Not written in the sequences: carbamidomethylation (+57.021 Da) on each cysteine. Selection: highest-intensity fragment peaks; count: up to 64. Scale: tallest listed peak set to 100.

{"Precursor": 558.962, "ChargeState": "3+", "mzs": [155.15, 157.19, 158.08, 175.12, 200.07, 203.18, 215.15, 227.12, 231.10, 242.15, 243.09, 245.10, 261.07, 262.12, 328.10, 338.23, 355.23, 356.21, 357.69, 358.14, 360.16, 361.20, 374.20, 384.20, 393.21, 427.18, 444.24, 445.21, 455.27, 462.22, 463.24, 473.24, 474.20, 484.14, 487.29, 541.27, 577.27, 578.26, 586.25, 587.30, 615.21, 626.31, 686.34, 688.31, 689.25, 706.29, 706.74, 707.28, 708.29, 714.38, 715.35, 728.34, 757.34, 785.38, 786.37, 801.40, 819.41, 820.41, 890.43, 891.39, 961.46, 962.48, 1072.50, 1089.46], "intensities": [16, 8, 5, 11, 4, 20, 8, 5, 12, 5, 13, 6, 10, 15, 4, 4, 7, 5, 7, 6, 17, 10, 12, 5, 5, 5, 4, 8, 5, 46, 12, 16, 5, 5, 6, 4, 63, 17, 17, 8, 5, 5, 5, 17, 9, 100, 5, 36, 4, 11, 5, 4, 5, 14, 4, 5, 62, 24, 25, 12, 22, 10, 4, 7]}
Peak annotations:
175.12: y1
262.12: y2
361.20: y3
462.22: y4
577.27: y5
706.29: y6
819.41: y7
890.43: y8
961.46: y9
1089.46: y10
231.10: b2
360.16: b3
473.24: b4
586.25: b5
714.38: b6
785.38: b7
393.21: b7²⁺
245.10: y2-NH3
444.24: y4-H2O
688.31: y6-H2O
801.40: y7-H2O
1072.50: y10-NH3
455.27: b4-H2O
384.20: b7-H2O²⁺
203.18: a2
686.34: a6
463.24: y4 13C
474.20: b4 13C
578.26: y5 13C
587.30: b5 13C
715.35: b6 13C
786.37: b7 13C
820.41: y7 13C
891.39: y8 13C
962.48: y9 13C
Best candidate: VMELLQAAIEDTVSR
P(correct): 0.99
Other possibilities: none
Modifications: none; Molecular formula: C71H123N19O25S; Monoisotopic mass: 1673.8658 Da; Protein match: Carbohydrate-selective porin OprB (Tery_1234, Q116J0); Protein's organism: Trichodesmium erythraeum

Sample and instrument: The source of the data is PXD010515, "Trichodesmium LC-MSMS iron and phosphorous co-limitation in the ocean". Source species: Trichodesmium erythraeum IMS101. Conditions of this sample: strain: IMS101. The protease used was trypsin. The instrument was Orbitrap Fusion. Fragment masses are of low resolution, good to about 0.5 m/z.